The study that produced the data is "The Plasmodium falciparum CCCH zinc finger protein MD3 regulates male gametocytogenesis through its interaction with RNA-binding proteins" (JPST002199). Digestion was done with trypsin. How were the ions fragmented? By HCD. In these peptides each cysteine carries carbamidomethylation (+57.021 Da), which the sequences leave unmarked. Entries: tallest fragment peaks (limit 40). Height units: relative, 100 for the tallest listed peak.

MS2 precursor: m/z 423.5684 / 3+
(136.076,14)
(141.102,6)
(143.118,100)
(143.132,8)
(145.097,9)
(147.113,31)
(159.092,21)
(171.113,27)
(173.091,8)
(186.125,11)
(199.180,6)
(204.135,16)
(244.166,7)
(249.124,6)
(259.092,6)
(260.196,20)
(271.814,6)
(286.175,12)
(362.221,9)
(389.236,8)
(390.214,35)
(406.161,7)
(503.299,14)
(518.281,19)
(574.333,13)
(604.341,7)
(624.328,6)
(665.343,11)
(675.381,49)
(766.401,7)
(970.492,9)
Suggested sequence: LGKGFTFEELK [very strong]
Modified residues: none
Molecular formula: C60H93N13O17
Calculated monoisotopic mass: 1267.6812 Da
Bonds covered: 8 of 10
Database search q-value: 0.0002
Precursor neutral mass: 1267.683 Da
Order taken from the database: L1-G2, G4-F5
Interpreted peaks:
141.10  b3-H2O++
143.12  a2
147.11  y1
171.11  b2
186.13  GK internal
249.12  FT internal
259.09  EE internal
260.20  y2
389.24  y3
390.21  GKGF internal
406.16  FEE internal
503.30  b5
518.28  y4
604.34  b6
665.34  y5
766.40  y6
970.49  y8